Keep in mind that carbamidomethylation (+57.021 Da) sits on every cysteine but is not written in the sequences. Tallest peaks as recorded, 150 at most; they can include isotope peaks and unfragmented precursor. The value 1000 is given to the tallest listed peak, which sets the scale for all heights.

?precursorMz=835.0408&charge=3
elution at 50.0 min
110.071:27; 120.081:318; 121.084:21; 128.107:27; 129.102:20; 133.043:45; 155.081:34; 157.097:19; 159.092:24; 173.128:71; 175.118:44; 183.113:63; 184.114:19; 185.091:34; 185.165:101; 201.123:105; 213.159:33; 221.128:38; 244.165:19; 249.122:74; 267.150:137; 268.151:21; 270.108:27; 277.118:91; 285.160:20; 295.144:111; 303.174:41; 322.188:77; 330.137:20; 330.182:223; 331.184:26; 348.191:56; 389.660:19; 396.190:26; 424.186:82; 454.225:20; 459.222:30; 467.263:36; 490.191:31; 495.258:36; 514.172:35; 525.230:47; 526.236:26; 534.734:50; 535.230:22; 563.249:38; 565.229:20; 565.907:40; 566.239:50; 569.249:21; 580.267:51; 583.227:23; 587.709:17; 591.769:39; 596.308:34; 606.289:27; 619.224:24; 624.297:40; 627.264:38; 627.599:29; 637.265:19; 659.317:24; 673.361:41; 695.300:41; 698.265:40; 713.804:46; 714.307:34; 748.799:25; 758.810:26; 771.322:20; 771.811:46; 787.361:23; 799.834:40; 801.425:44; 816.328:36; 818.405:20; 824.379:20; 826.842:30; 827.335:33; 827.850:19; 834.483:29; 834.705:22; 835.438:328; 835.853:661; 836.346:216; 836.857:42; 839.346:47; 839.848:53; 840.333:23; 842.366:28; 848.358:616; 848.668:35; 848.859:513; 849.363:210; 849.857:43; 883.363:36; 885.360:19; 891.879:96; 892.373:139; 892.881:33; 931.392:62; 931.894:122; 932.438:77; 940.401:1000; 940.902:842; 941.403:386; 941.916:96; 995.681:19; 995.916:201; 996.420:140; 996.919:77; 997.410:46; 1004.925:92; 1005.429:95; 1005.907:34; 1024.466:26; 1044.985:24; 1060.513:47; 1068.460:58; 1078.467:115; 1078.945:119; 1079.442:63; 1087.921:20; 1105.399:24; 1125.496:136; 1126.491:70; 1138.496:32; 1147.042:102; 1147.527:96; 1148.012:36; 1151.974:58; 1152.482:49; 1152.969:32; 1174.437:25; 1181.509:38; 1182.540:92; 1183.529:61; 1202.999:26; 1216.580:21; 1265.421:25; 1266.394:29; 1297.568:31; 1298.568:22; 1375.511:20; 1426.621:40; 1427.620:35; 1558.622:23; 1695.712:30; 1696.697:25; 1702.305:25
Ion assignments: {"120.08": "immonium F", "121.08": "immonium F isotope", "155.08": "int. PG", "157.10": "int. PS-CO", "173.13": "a2+", "175.12": "y1+", "183.11": "b2-H2O+", "184.11": "b2-H2O+ isotope", "185.09": "int. PS", "201.12": "b2+", "221.13": "int. TF-CO", "249.12": "int. TF", "267.15": "int. FF-CO", "268.15": "int. FF-CO isotope", "270.11": "int. PGD", "277.12": "int. FE", "295.14": "int. FF", "322.19": "y2+", "330.18": "b3-H2O+", "331.18": "b3-H2O+ isotope", "348.19": "b3+", "396.19": "int. TFF", "424.19": "int. FFE", "467.26": "a4+", "495.26": "b4+", "563.25": "y4-NH3+", "580.27": "y4+", "591.77": "y10++", "596.31": "a5+", "606.29": "b5-H2O+", "624.30": "b5+", "695.30": "y5+", "713.80": "y12++", "714.31": "y12++ isotope", "771.32": "y13++", "799.83": "y14++", "839.35": "y15-H2O++", "839.85": "y15-NH3++", "848.36": "y15++", "848.86": "y15++ isotope", "849.36": "y15++ 2nd isotope", "883.36": "y16-NH3++", "891.88": "y16++", "931.39": "y17-H2O++", "931.89": "y17-NH3++", "940.40": "y17++", "940.90": "y17++ isotope", "941.40": "y17++ 2nd isotope", "995.92": "y18-H2O++", "996.42": "y18-H2O++ isotope", "996.92": "y18-H2O++ 2nd isotope", "1004.93": "y18++", "1005.43": "y18++ isotope", "1024.47": "y8+", "1078.47": "y19++", "1125.50": "y9+", "1126.49": "y9+ isotope", "1151.97": "y20++", "1152.48": "y20++ isotope", "1182.54": "y10+", "1297.57": "y11+", "1298.57": "y11+ isotope", "1426.62": "y12+", "1427.62": "y12+ isotope", "1695.71": "y15+"}
Leading candidate: VTFFEPSPGDEN[+0.9840]GTSNKDEEFR
Estimated confidence: almost certain
Modified residues: deamidation on N12; Chemical formula: C108H155N27O42; Precursor mass error: +7.3 ppm; Intensity explained: 64%; Cleavages seen: 17 of 21; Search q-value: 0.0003; Source protein: Double-stranded RNA-binding protein Staufen homolog 1 (Stau1, Q9Z108); Residues: 293-314; Organism: Mus musculus; Measured neutral mass: 2502.101 Da; Stretches of unproven order: V1-T2, S15-K17

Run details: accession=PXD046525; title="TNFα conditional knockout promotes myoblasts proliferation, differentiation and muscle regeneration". The sample was taken from Mus musculus. The sample: material: primary myoblasts; genotype: floxed control (Tnf flox); time: 2 days differentiation; extract: nuclear protein fraction. enzyme=trypsin. MS instrument: Orbitrap Exploris 480 | fragmentation: HCD.